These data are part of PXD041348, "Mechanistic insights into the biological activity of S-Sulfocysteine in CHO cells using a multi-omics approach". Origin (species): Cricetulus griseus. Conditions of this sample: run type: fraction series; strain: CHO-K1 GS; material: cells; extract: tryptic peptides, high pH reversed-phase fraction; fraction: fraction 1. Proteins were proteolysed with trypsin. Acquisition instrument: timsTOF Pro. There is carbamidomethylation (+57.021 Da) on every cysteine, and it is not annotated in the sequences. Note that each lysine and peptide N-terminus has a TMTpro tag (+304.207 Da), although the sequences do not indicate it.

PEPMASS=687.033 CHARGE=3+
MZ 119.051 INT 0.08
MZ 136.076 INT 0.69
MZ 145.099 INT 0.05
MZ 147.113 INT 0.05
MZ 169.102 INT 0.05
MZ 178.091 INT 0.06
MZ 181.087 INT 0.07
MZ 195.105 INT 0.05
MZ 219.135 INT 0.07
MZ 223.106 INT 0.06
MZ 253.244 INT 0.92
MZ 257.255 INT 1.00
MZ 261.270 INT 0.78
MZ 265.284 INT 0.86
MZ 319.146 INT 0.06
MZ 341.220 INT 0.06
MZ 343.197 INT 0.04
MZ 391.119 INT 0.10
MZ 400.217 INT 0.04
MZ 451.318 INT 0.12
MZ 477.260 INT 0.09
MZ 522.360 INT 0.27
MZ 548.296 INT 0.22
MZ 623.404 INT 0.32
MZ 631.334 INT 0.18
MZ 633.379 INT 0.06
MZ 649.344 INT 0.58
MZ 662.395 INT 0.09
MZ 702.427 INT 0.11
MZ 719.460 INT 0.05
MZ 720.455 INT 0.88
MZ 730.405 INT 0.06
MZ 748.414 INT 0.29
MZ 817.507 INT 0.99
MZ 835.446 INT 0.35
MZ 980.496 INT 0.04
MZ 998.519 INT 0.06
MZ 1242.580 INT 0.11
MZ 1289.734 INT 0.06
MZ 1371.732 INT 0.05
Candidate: GDATVSYEDPPTAK [very high, 99%]
Molecular formula: C78[13C]14H145N17[15N]4O31
Monoisotopic mass: 2058.0766 Da
Explained intensity: 52%
Bonds covered: 11 of 13
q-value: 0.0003
Measured neutral mass: 2058.077 Da
Peak identities: Imm-Y at 136.076, y1 at 451.318, b2 at 477.260, y2 at 522.360, b3 at 548.296, y3 at 623.404, b4-H2O at 631.334, b4 at 649.344, y4 at 720.455, b5-H2O at 730.405, b5 at 748.414, y5 at 817.507, b6 at 835.446, b7-H2O at 980.496, b7 at 998.519, b9 at 1242.580